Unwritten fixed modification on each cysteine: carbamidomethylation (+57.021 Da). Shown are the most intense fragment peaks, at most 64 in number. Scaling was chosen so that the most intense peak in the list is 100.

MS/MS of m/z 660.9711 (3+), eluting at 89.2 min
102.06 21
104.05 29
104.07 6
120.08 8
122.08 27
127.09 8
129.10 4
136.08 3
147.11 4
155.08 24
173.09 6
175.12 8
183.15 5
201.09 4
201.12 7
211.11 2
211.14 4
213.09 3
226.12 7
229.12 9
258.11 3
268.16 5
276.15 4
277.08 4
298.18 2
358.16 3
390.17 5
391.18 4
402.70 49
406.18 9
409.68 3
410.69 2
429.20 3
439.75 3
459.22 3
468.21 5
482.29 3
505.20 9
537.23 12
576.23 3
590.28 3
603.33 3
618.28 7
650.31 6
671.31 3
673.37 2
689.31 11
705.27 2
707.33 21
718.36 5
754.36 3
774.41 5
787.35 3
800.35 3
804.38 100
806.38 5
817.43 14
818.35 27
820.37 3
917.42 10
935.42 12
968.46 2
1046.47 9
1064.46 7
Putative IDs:
* M(ox)ELDLAEVEMPGLMACR [secure, 99%]
Mods: oxidation on M1; Chemical formula: C81H137N21O28S4; Theoretical neutral mass: 1979.8825 Da; Mass error: +4.5 ppm; Matched intensity: 76%; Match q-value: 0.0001; Source protein: Adenosylhomocysteinase (AXG93_4360s1170, A0A176W2L4); Species: Marchantia polymorpha; Observed mass: 1979.891 Da; Residues whose order the peaks leave open: M1-E2, A15-C16
Ion assignments:
102.06 21 immonium E
104.05 29 immonium M
104.07 6 ?
120.08 8 ?
122.08 27 ?
127.09 8 int PG-CO
129.10 4 ?
136.08 3 ?
147.11 4 ?
155.08 24 int PG
173.09 6 int AE-CO
175.12 8 y1
183.15 5 ?
201.09 4 int AE
201.12 7 int LD-CO
211.11 2 ?
211.14 4 ?
213.09 3 b2-CH4SO
226.12 7 ?
229.12 9 int LD
258.11 3 ?
268.16 5 int PGL
276.15 4 ?
277.08 4 b2
298.18 2 ?
358.16 3 int ELD
390.17 5 b3
391.18 4 ?
402.70 49 y7(2+)
406.18 9 y3
409.68 3 ?
410.69 2 ?
429.20 3 int DLAE
439.75 3 ?
459.22 3 ?
468.21 5 y8(2+)
482.29 3 ?
505.20 9 b4
537.23 12 y4
576.23 3 ?
590.28 3 a5
603.33 3 ?
618.28 7 b5
650.31 6 y5
671.31 3 b6-H2O
673.37 2 ?
689.31 11 b6
705.27 2 ?
707.33 21 y6
718.36 5 ?
754.36 3 b7-CH4SO
774.41 5 ?
787.35 3 y7-NH3
800.35 3 b7-H2O
804.38 100 y7
806.38 5 ?
817.43 14 ?
818.35 27 b7
820.37 3 ?
917.42 10 b8
935.42 12 y8
968.46 2 ?
1046.47 9 b9
1064.46 7 y9

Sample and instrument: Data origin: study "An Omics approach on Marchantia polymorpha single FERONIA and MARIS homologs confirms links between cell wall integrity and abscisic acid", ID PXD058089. Sampled organism(s): Marchantia polymorpha. The proteins were cleaved with trypsin. Run on Q Exactive Plus, fragmented with HCD.